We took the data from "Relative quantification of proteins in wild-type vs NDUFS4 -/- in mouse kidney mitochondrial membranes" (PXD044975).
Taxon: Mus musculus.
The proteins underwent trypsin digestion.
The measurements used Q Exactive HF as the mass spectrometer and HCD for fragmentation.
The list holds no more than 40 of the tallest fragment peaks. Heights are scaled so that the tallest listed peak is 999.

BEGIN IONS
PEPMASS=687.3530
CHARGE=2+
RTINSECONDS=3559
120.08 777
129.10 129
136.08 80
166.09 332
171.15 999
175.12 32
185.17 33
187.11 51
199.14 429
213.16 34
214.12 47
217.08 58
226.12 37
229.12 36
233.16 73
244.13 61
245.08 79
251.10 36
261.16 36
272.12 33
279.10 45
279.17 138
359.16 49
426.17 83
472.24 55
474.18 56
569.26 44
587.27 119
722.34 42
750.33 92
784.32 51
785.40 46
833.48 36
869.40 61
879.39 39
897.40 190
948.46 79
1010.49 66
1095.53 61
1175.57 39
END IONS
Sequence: VVLDDKDYFLF [confident]
PTMs: none
Chemical formula: C67H96N12O19
Error: -0.0 ppm
Explained intensity: 73%
Cleavages seen: 5 of 10
Observed mass: 1372.691 Da
Specificity: one end was not made by the enzyme
Order not shown by the fragments: L3-D7
Matched peaks: 120.08 imm. F, 136.08 imm. Y, 166.09 y(1), 171.15 a(2), 185.17 int VL-28, 199.14 b(2), 213.16 int VL, 229.12 int LD, 244.13 int DK, 251.10 int DY-28, 261.16 y(2)-18, 279.10 int DY, 279.17 y(2), 359.16 int DDK, 426.17 int DYF, 472.24 int LDDK, 474.18 int DDKD, 785.40 b(7), 948.46 b(8), 1095.53 b(9), 1175.57 y(9)